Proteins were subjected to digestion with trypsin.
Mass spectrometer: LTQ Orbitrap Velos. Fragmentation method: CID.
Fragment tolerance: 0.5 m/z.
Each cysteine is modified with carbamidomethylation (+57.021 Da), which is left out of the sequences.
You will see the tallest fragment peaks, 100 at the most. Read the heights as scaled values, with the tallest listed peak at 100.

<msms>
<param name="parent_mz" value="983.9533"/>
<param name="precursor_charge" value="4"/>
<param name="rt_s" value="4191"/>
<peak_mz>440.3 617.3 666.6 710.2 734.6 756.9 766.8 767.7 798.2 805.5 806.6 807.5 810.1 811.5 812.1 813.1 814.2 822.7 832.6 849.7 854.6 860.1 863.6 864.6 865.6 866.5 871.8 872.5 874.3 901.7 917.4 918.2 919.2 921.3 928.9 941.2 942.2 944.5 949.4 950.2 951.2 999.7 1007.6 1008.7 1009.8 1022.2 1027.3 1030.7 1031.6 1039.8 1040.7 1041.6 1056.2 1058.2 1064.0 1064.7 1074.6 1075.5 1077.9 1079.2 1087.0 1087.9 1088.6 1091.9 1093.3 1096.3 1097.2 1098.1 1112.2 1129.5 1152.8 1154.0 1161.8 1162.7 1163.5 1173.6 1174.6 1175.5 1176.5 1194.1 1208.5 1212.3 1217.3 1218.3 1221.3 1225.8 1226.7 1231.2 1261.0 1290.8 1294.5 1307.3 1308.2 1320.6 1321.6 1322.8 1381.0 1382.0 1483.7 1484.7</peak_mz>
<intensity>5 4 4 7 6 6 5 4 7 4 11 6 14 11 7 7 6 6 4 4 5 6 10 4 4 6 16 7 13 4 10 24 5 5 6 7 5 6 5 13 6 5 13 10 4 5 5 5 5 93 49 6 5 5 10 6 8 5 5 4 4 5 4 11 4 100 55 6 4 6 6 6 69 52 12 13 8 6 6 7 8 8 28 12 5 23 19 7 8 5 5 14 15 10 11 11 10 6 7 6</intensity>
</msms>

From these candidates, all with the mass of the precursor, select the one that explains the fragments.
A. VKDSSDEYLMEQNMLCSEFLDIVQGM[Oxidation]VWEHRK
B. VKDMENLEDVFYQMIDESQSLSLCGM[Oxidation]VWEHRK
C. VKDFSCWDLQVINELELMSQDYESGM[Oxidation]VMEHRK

B: VKDMENLEDVFYQMIDESQSLSLCGM[Oxidation]VWEHRK. In terms of matched b and y ions, the counts are 8 for A, 24 for B and 4 for C.

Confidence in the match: very strong
Ions assigned: 440.3 is y3 | 806.6 is b13++ | 810.1 is y13++ | 854.6 is y6 | 871.8 is b14++ or y21+++ | 874.3 is y14++ | 917.4 is y15++ | 1039.8 is y17++ | 1074.6 is b9 | 1075.5 is b9 13C | 1096.3 is y18++ | 1161.8 is y19++ | 1173.6 is b10 | 1174.6 is b10 13C | 1225.8 is y20++ | 1307.3 is y21++ | 1320.6 is b11 | 1381.0 is y22++ | 1483.7 is b12 | 1484.7 is b12 13C